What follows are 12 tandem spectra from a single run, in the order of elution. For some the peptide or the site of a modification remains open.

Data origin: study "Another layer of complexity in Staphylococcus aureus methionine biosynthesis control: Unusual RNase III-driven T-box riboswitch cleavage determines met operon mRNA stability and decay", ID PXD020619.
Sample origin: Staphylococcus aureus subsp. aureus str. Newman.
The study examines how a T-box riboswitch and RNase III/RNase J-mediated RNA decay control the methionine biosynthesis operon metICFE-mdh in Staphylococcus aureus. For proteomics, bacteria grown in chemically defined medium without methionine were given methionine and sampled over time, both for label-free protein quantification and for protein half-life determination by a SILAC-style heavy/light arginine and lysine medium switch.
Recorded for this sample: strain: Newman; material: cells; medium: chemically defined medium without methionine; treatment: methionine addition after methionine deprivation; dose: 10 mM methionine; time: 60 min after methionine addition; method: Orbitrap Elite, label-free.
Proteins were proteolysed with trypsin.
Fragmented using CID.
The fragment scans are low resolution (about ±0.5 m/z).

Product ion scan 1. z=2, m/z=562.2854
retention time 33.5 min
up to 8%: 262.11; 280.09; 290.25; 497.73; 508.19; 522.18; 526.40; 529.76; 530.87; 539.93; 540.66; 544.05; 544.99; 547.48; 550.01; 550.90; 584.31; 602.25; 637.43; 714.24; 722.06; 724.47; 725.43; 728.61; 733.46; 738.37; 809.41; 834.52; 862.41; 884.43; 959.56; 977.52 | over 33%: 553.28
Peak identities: 262.11 is y2, 497.73 is y8^2+, 522.18 is y4, 553.28 is parent-18^2+, 602.25 is b5, 738.37 is y6, 809.41 is y7, 862.41 is b7, 959.56 is b8-18
Matches: {"EK[+57.0215]ATDFIDK": "weak", "[+57.0215]-EKATDFIDK": "very weak"}
The peaks do not settle the modification site.

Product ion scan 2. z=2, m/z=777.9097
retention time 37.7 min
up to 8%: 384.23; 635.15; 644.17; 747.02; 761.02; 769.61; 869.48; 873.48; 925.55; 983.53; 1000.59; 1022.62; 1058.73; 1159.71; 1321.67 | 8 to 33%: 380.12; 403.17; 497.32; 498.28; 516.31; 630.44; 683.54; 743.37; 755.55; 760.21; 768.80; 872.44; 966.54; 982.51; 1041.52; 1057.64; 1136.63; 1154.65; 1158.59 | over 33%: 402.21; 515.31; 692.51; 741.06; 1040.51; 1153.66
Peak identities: 380.12 is b3-17, 384.23 is y4-18, 402.21 is y4, 403.17 is y4 M+1, 497.32 is y5-18, 515.31 is y5, 516.31 is y5 M+1, 630.44 is y6, 683.54 is y13-18^2+ or b6, 692.51 is y13^2+, 743.37 is y7, 768.80 is parent-18^2+, 872.44 is y8, 873.48 is y8 M+1, 925.55 is b8, 982.51 is y9-18, 1000.59 is y9, 1022.62 is b9-18, 1040.51 is b9, 1041.52 is b9 M+1, 1057.64 is y10, 1058.73 is y10 M+1, 1136.63 is b10-17, 1153.66 is b10, 1154.65 is b10 M+1, 1158.59 is y11, 1159.71 is y11 M+1, 1321.67 is b12
Matches: {"[+57.0215]-NPQTGKEIDIPASK": "strong"}

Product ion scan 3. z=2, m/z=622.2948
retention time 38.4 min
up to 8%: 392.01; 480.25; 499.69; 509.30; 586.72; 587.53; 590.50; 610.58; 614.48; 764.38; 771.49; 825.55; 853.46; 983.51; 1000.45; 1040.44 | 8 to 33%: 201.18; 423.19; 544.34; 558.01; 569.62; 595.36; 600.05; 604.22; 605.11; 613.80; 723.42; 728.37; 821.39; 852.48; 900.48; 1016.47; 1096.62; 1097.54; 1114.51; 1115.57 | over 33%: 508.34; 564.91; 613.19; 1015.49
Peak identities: 201.18 is a2, 423.19 is y3, 508.34 is y7^2+, 564.91 is y8^2+, 595.36 is y4, 613.19 is parent-18^2+, 723.42 is y5, 821.39 is b6, 852.48 is y6, 853.46 is y6 M+1, 1015.49 is y7, 1016.47 is y7 M+1, 1097.54 is b8
Matches: {"DIYEKD[+57.0215]FEK": "weak", "DIYEKDFE[+57.0215]K": "very weak", "DIYEK[+57.0215]DFEK": "very weak"}
The peaks do not settle the modification site.

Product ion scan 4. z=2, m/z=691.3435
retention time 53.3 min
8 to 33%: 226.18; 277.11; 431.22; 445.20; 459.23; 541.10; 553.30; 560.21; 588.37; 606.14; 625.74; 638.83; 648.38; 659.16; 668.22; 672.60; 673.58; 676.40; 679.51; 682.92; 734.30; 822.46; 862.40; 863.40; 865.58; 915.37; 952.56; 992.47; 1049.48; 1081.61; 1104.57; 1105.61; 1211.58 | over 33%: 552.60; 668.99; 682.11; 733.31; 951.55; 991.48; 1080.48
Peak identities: 431.22 is b3, 459.23 is y4, 541.10 is y9^2+, 560.21 is b4, 588.37 is y5, 682.11 is parent-18^2+, 822.46 is y7, 951.55 is y8, 952.56 is y8 M+1, 1080.48 is y9, 1081.61 is y9 M+1, 1211.58 is y10
Matches: {"[+57.0215]-LMEESFEGVKR": "strong"}

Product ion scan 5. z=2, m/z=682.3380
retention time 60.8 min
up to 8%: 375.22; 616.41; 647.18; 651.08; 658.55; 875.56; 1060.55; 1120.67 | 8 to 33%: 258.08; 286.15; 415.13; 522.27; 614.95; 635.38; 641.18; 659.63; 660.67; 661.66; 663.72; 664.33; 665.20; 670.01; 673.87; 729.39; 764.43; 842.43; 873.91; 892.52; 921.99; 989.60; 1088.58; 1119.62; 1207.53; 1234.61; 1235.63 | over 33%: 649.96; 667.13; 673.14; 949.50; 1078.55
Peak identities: 258.08 is a2 or y2-18, 286.15 is b2, 375.22 is y3, 415.13 is b3, 522.27 is y4, 635.38 is y5, 673.14 is parent-18^2+, 729.39 is b6, 764.43 is y6, 842.43 is b7, 875.56 is y7-17, 892.52 is y7, 949.50 is y8, 989.60 is b8, 1078.55 is y9, 1088.58 is b9, 1207.53 is y10
Matches: {"[+57.0215]-VEEGQEIFVEK": "moderate"}

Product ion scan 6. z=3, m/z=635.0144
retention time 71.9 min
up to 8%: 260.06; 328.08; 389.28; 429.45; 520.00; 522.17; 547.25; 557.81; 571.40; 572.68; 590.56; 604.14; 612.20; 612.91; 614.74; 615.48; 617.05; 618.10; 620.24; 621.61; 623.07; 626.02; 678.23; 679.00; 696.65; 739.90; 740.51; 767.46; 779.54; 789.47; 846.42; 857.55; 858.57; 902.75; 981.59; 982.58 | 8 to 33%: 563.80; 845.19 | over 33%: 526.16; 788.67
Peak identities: 328.08 is b3, 429.45 is y8^2+, 526.16 is y14^3+, 571.40 is y10^2+, 696.65 is y12^2+, 739.90 is y13^2+, 788.67 is y14^2+, 845.19 is y15^2+, 857.55 is y8, 858.57 is y8 M+1, 902.75 is y16^2+
Matches: {"VDIPSYSVK[+57.0215]PGQTISVR": "strong"}

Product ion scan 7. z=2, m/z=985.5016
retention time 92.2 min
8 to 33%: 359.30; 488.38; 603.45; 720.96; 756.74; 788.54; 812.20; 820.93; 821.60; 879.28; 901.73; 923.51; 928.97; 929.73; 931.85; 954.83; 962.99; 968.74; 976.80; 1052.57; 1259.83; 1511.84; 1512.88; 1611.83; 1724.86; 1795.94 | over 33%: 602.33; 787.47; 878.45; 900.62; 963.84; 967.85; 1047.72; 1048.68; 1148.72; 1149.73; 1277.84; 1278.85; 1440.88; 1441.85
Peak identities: 359.30 is y3, 488.38 is y4, 602.33 is y5, 603.45 is y5 M+1, 720.96 is y11^2+, 756.74 is y12^2+, 787.47 is y6, 788.54 is y6 M+1, 812.20 is y13-18^2+, 820.93 is y13^2+, 878.45 is y14^2+, 900.62 is y7, 901.73 is y7 M+1, 923.51 is b8, 928.97 is y15^2+, 976.80 is parent-18^2+, 1047.72 is y8, 1048.68 is y8 M+1, 1052.57 is b9-18, 1148.72 is y9, 1149.73 is y9 M+1, 1259.83 is y10-18, 1277.84 is y10, 1278.85 is y10 M+1, 1440.88 is y11, 1441.85 is y11 M+1, 1511.84 is y12, 1611.83 is b13, 1724.86 is b14, 1795.94 is b15
Matches: {"ITDEAYETFLK[+57.0215]NEIAR": "strong"}

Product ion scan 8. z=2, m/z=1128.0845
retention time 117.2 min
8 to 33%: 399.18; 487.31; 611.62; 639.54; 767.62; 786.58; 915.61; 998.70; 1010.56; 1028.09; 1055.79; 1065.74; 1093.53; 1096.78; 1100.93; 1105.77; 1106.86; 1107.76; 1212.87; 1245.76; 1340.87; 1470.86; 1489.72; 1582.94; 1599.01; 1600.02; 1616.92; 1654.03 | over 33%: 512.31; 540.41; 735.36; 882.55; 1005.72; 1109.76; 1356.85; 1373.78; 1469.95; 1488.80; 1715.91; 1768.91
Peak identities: -
Matches: unknown

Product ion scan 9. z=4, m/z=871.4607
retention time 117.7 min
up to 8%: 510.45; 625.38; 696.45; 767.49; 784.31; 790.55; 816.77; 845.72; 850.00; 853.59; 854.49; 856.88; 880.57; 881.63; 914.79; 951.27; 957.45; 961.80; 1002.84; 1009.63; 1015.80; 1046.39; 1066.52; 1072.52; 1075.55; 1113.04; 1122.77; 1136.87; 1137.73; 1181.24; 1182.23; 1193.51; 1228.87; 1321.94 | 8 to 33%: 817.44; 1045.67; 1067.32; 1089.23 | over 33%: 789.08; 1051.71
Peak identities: 510.45 is y4, 625.38 is y5, 696.45 is y6, 767.49 is y7, 880.57 is y8, 881.63 is y8 M+1, 1009.63 is y9, 1045.67 is y30-17^3+ or y30-18^3+, 1051.71 is y30^3+, 1089.23 is y31^3+, 1122.77 is y10, 1181.24 is b23^2+
Matches: {"FALPNAEVMIHQPLGGAQGQATEIEIAAN[+0.9840]HILK": "strong"}

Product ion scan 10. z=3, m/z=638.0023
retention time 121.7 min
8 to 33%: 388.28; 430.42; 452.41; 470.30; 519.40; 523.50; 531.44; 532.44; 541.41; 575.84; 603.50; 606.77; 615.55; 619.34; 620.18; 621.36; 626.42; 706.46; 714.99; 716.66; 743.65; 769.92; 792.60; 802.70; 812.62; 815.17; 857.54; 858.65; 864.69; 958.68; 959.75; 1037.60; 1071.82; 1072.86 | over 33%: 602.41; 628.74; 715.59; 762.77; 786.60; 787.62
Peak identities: 388.28 is y3, 519.40 is b9^2+, 615.55 is y5, 714.99 is y12^2+, 762.77 is y6, 812.62 is b14^2+, 815.17 is y14^2+, 1037.60 is b9
Matches: {"[+57.0215]-ILEAHDTEALFNLVNR": "moderate"}

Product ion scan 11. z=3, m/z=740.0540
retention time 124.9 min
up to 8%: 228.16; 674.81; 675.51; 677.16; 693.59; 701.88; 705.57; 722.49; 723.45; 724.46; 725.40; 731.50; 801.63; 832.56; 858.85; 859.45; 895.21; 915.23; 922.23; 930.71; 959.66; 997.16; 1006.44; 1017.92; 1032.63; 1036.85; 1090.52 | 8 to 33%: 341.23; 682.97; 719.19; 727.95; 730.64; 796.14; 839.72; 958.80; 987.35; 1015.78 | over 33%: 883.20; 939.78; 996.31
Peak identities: 228.16 is b2, 341.23 is b3, 674.81 is y11^2+, 682.97 is b13-18^2+, 730.64 is y12-18^2+, 796.14 is y13^2+, 839.72 is y14^2+, 883.20 is y15^2+, 939.78 is y16^2+, 987.35 is y17-18^2+, 996.31 is y17^2+, 1032.63 is y8, 1036.85 is b18^2+
Matches: {"[+57.0215]-GLLLSSIESNDPVLYFEHK": "weak"}

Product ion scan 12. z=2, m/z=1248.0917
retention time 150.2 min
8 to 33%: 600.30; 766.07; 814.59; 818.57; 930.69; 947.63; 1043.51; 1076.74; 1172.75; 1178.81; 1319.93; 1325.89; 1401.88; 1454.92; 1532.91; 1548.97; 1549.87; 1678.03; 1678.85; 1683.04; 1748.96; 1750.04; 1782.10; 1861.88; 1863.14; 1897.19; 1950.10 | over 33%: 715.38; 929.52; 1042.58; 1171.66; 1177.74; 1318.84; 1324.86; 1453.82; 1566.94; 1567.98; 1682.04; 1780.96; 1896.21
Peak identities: 600.30 is b5, 715.38 is b6, 814.59 is b7, 818.57 is y8, 929.52 is b8, 930.69 is b8 M+1, 947.63 is y9, 1042.58 is b9, 1043.51 is b9 M+1, 1076.74 is y10, 1171.66 is b10, 1172.75 is b10 M+1, 1177.74 is y11, 1178.81 is y11 M+1, 1318.84 is b11, 1319.93 is b11 M+1, 1324.86 is y12, 1325.89 is y12 M+1, 1401.88 is b12-18, 1453.82 is y13, 1454.92 is y13 M+1, 1548.97 is b13 or y14-18, 1566.94 is y14, 1567.98 is y14 M+1, 1678.03 is b14, 1678.85 is b14 M+1, 1682.04 is y15, 1683.04 is y15 M+1, 1748.96 is b15, 1750.04 is b15 M+1, 1780.96 is y16, 1782.10 is y16 M+1, 1861.88 is b16, 1896.21 is y17, 1897.19 is y17 M+1
Matches: {"M[+15.9949]LELD[-18.0106]DVDLEFTEEALSAISEK": "weak", "M[+15.9949]LE[-18.0106]LDDVDLEFTEEALSAISEK": "very weak", "M[+15.9949]LELDD[-18.0106]VDLEFTEEALSAISEK": "very weak"}
The peaks do not settle the modification site.